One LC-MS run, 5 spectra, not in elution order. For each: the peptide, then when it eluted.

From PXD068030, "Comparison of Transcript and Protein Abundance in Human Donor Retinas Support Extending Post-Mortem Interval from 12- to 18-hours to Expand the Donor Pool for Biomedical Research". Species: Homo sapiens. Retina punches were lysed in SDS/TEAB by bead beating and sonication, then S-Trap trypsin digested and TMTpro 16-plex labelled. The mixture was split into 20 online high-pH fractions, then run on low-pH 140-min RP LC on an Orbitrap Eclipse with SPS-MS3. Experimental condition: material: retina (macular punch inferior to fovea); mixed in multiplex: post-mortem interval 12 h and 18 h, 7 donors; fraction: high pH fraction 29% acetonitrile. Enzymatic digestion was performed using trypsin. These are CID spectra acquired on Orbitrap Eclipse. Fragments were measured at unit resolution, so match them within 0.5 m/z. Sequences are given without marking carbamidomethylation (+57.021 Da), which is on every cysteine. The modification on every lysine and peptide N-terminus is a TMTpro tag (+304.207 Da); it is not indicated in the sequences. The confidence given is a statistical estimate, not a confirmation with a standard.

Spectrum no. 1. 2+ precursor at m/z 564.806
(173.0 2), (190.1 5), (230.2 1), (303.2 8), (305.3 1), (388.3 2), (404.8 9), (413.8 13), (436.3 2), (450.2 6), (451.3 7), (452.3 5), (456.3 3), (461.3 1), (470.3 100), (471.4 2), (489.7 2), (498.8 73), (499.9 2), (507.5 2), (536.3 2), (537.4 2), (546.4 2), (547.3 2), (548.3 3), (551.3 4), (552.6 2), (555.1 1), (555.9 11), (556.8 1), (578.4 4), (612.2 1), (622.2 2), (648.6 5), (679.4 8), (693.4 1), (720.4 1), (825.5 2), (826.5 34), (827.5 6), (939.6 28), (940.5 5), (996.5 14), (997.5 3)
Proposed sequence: MAATFIGN
How sure: 99%
Peak identities:
* 826.5 = b5
* 939.6 = b6
* 996.5 = b7
* 555.9 = p-H2O^2+
* 679.4 = b4
* 303.2 = y3
* 827.5 = b5 isotope
* 450.2 = y4
* 940.5 = b6 isotope
* 190.1 = y2
* 578.4 = b3
* 551.3 = y5
* 997.5 = b7 isotope
* 173.0 = y2-NH3
* 507.5 = b2
* 436.3 = b1
Retention time: 65.5 min

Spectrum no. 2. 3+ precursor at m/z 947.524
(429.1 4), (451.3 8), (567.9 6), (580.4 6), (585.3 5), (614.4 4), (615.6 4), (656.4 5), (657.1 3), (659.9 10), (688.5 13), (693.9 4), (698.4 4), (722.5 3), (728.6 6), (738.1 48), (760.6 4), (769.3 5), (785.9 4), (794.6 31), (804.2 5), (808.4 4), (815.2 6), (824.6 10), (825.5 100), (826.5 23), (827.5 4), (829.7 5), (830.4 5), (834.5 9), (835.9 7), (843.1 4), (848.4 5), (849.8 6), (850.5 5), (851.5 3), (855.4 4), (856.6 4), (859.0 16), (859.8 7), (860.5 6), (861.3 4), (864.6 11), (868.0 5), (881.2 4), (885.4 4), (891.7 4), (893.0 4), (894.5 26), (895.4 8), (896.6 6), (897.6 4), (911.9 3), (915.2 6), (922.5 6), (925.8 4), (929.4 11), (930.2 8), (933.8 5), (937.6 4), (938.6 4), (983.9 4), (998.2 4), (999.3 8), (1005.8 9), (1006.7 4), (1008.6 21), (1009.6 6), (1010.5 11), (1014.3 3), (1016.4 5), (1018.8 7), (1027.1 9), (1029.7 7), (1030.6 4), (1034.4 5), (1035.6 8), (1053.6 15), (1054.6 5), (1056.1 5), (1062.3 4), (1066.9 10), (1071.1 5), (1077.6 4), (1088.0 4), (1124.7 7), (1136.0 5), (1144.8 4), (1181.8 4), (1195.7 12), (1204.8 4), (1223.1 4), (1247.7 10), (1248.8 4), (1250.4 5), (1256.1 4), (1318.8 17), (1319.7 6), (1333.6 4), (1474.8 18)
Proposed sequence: SLESNLEGLAGVLEADLPNYK
How sure: 99%
Peak identities:
* 825.5 = y4
* 738.1 = b12^2+
* 794.6 = b13^2+
* 894.5 = b15^2+
* 826.5 = y4 isotope
* 1008.6 = b17^2+
* 1474.8 = b12
* 1318.8 = b10
* 859.0 = b14^2+
* 1053.6 = y6
* 688.5 = b11^2+
* 1195.7 = b20^2+
* 659.9 = b10^2+
* 1247.7 = b9
* 451.3 = y1
* 1035.6 = y6-H2O
* 1124.7 = y7
* 1319.7 = b10 isotope
* 1054.6 = y6 isotope
* 808.4 = y4-NH3
* 614.4 = y2
* 1077.6 = b7
* 1248.8 = b9 isotope
Retention time: 111.5 min

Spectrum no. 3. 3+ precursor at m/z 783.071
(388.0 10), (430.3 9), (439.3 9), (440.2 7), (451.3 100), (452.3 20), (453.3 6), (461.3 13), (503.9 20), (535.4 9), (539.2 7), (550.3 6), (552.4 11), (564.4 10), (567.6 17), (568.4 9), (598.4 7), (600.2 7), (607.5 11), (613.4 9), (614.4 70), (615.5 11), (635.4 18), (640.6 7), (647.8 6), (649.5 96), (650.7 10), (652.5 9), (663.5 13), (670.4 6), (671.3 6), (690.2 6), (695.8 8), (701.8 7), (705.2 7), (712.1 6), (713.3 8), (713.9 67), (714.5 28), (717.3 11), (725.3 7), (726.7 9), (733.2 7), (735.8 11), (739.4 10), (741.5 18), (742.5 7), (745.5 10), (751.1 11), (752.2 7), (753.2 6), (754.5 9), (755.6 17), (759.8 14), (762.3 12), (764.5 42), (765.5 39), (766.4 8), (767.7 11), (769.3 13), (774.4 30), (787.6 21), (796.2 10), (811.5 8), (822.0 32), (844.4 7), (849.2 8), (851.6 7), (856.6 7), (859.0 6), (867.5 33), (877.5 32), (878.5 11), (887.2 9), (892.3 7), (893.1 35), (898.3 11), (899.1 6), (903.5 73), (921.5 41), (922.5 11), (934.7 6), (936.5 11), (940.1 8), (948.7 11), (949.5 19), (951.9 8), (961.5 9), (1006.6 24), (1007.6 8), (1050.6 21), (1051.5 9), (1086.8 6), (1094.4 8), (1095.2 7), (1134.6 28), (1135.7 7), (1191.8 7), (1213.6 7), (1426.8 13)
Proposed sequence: MVQTLEQYEFCYK
How sure: 99%
Peak identities:
* 451.3 = y1
* 649.5 = b8^2+
* 903.5 = y4-H2O
* 614.4 = y2
* 713.9 = b9^2+
* 764.5 = b4
* 921.5 = y4
* 867.5 = b11^2+
* 877.5 = b5
* 774.4 = y3
* 1134.6 = b7
* 1006.6 = b6
* 787.6 = b10^2+
* 1050.6 = y5
* 503.9 = b6^2+
* 452.3 = y1 isotope
* 635.4 = a3
* 461.3 = y4^2+
* 1426.8 = b9
* 663.5 = b3
* 607.5 = y6^2+
* 615.5 = y2 isotope
* 735.8 = y8^2+
* 922.5 = y4 isotope
* 878.5 = b5 isotope
* 535.4 = b2
* 1051.5 = y5 isotope
* 1007.6 = b6 isotope
* 940.1 = b12-H2O^2+
* 1135.7 = b7 isotope
* 598.4 = y6-H2O^2+
* 1213.6 = y6
Retention time: 82.7 min

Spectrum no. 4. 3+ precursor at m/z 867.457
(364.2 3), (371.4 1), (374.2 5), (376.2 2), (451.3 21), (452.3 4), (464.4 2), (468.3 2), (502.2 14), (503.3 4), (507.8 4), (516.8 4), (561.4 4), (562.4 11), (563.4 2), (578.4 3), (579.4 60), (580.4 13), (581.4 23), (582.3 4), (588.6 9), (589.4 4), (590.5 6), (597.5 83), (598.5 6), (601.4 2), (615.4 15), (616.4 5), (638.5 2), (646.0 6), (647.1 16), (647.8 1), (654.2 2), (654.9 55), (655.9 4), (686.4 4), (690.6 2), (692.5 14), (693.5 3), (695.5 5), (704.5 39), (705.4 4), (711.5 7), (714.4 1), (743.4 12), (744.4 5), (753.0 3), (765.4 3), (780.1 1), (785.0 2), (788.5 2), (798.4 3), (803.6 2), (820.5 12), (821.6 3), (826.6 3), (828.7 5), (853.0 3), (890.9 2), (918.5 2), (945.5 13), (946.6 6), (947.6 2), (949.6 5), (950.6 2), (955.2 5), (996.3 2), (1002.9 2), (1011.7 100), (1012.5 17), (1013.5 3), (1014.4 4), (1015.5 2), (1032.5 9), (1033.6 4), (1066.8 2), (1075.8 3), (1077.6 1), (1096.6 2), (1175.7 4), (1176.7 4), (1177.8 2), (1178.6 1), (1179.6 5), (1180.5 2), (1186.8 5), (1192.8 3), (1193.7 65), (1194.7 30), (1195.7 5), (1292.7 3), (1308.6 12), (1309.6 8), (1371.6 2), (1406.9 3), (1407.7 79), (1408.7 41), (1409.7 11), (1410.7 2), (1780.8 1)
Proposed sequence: YNESFSFEVPFEQIQK
How sure: 99%
Peak identities:
* 1011.7 = b14^2+
* 597.5 = y7^2+
* 1407.7 = b9
* 1193.7 = y7
* 579.4 = y2
* 654.9 = b8^2+
* 1408.7 = b9 isotope
* 704.5 = b9^2+
* 1194.7 = y7 isotope
* 451.3 = y1
* 647.1 = y8^2+
* 692.5 = y3
* 945.5 = b5 or y13^2+
* 580.4 = y2 isotope
* 820.5 = y4
* 1308.6 = b8
* 562.4 = y2-NH3
* 1032.5 = b6
* 1309.6 = b8 isotope
* 1179.6 = b7
* 955.2 = b13^2+
* 949.6 = y5
* 1033.6 = b6 isotope
* 561.4 = y2-H2O
* 1014.4 = b6-H2O
* 452.3 = y1 isotope
* 1176.7 = y7-NH3
* 1175.7 = y7-H2O
* 821.6 = y4 isotope
* 798.4 = b4
* 693.5 = y3 isotope
* 1075.8 = b15^2+
* 1292.7 = y8
* 753.0 = b10^2+
* 826.6 = b11^2+
* 803.6 = y4-NH3
* 785.0 = y10^2+
* 890.9 = b12^2+
* 1180.5 = b7 isotope
* 563.4 = y2-NH3 isotope
* 1177.8 = y7-NH3 isotope
* 1096.6 = y6
* 468.3 = b1
* 950.6 = y5 isotope
* 1780.8 = b12
Retention time: 88.1 min

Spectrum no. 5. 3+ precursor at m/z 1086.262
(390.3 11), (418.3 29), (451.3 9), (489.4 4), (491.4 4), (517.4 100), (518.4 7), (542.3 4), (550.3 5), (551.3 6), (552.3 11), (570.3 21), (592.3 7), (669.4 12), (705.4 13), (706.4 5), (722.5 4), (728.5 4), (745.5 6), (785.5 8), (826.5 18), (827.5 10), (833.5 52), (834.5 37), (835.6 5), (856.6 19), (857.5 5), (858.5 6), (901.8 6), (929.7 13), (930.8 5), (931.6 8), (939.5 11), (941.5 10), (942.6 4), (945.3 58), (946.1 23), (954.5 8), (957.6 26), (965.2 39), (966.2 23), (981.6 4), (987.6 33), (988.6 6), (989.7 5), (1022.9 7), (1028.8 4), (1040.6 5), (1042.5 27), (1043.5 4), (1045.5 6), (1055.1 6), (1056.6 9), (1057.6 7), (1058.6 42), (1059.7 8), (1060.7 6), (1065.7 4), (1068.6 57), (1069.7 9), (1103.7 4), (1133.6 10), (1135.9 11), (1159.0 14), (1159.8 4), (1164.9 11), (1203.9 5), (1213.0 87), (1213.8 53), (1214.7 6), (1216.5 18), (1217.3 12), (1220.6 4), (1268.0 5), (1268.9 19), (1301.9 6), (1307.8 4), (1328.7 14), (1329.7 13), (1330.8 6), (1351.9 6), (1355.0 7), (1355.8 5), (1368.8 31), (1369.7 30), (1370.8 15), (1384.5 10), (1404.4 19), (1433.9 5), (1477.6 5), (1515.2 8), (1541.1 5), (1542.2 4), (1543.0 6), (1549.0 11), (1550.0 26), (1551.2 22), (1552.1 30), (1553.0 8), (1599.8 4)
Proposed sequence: SVTLQPGPEDAGKPCGIDFEVK
How sure: 99%
Peak identities:
* 1213.0 = y17^2+
* 945.3 = b13^2+
* 833.5 = b5
* 965.2 = y12^2+
* 987.6 = b7
* 1368.8 = y9
* 1369.7 = y9 isotope
* 1216.5 = b18^2+
* 826.5 = y4
* 1328.7 = b10
* 1159.0 = b17^2+
* 929.7 = y11^2+
* 705.4 = b4
* 1329.7 = b10 isotope
* 1135.9 = y15^2+
* 827.5 = y4 isotope
* 941.5 = y5
* 451.3 = y1
* 1056.6 = a8
* 592.3 = b3
* 1022.9 = y13^2+
* 988.6 = b7 isotope
* 706.4 = b4 isotope
* 550.3 = y2
* 942.6 = y5 isotope
* 491.4 = b2
Retention time: 68.9 min